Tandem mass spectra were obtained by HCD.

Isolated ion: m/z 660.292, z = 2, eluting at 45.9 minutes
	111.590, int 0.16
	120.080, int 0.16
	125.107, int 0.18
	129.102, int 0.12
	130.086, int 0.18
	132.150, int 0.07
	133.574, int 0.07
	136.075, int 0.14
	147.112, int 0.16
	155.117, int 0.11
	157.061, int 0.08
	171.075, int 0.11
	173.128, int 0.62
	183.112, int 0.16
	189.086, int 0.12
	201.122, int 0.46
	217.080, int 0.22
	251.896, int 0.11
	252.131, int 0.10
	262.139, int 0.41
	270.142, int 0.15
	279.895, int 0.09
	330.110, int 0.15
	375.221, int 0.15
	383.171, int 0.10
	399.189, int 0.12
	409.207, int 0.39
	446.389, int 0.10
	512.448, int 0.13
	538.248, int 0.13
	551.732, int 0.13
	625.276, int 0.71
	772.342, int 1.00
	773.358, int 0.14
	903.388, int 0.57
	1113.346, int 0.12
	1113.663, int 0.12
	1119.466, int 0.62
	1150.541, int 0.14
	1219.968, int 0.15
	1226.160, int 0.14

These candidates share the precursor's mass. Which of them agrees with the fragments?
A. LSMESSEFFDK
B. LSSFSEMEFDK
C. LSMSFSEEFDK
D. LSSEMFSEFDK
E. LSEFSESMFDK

Final answer: D, LSSEMFSEFDK. Tally of matched b and y ions: 6 for A, 6 for B, 6 for C, 9 for D and 5 for E.

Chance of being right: 99%
Marked peaks: y6 at 772.342; y5 at 625.276; y9 at 1119.466; a2 at 173.128; y7 at 903.388; b2 at 201.122; y2 at 262.139; y3 at 409.207; internal SE at 217.080; y1-NH3 at 130.086; imm(F) at 120.080; y1 at 147.112; b2-H2O at 183.112; b3-H2O at 270.142; y4 at 538.248; b4-H2O at 399.189; y1-H2O at 129.102; internal SE-CO at 189.086